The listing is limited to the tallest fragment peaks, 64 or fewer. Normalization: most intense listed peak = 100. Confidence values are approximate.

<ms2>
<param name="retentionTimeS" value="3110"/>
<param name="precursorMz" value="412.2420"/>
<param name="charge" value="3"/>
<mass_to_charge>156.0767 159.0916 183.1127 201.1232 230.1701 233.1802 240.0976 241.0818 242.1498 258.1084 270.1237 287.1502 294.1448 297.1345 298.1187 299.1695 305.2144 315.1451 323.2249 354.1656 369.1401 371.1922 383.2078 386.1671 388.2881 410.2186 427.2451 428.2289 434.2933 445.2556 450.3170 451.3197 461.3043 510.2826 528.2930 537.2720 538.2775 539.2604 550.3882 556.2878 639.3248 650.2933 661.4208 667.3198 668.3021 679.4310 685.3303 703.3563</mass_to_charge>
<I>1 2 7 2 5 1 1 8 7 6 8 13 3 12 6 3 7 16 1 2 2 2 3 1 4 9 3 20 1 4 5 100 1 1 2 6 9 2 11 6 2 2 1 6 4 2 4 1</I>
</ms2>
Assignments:
imm(W): 159.0916
int(QE-H2O): 240.0976
int(LQ): 242.1498
int(QE): 258.1084
a2: 287.1502
b2-H2O: 297.1345
b2-NH3: 298.1187
whole tag: 305.2144
b2: 315.1451
int(LQE): 371.1922
b3-H2O: 410.2186
b3: 428.2289
y1-NH3: 434.2933
y1: 451.3197
a4: 528.2930
b4-H2O: 538.2775
b4-NH3: 539.2604
y2: 550.3882
b4: 556.2878
y3-H2O: 661.4208
b5-H2O: 667.3198
b5-NH3: 668.3021
y3: 679.4310
b5: 685.3303
Likeliest peptide: QWLQEVK(+304.21) [99%]
Formula: C51[13C]7H92N12[15N]2O15 | Precursor mass error: -0.0 ppm | Explained intensity: 77% | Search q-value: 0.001 | Residues whose order the peaks leave open: Q1-W2

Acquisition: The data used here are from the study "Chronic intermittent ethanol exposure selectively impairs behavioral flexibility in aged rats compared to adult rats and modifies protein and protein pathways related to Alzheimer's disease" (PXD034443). The specimen is from Rattus norvegicus. The sample: material: hippocampus; time: young adult (8 weeks old at start); tmt mix: ethanol gavage and water gavage rats; fraction: 21. The peptides come from proteins digested with trypsin. The mass spectrometer was Q Exactive HF.